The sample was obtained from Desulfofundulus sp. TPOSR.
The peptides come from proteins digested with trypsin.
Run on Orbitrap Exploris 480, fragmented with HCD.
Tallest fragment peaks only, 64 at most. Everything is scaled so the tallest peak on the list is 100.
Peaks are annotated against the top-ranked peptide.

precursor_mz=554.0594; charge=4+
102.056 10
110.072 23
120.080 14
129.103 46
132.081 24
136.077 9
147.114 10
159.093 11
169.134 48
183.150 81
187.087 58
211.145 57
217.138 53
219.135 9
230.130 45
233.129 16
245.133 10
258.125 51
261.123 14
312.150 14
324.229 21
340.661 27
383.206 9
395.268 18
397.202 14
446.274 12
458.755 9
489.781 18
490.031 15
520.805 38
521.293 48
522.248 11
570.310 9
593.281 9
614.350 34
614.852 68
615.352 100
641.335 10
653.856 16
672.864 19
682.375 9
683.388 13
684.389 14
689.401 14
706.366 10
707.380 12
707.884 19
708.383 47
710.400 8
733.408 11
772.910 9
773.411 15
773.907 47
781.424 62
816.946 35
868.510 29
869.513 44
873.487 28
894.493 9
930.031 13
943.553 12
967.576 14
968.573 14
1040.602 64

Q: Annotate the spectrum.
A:
* 147.11 = y1 +K
* 733.41 = y6
* 943.55 = y8 +PI
* 1040.60 = y9 +P
* 520.81 = y9^2+
* 682.38 = y11^2+ +WH
* 781.42 = y13^2+ +PT
* 816.95 = y14^2+ +A
* 873.49 = y15^2+ +L
* 930.03 = y16^2+ +L
* 489.78 = y17^4+ +P
* 258.13 = b2 +AW
* 129.10 = y1-18
* 772.91 = y13-17^2+
* 230.13 = a2
* 324.23 = int PLL
* 395.27 = int PLLA
* 522.25 = int PTWH
* 102.06 = E immonium
* 110.07 = H immonium
* 159.09 = W immonium
* 490.03 = y17^4+ isotope
* 773.41 = y13-17^2+ isotope

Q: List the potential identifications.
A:
* AWPLLAPTWHPPISEELKK: 0.99
Likely also present: IMADPYVGKLTFFR, charge 3, m/z 553.30; its peaks: b2 245.13, y4 570.31, y5 683.39, y7 868.51, y8 967.58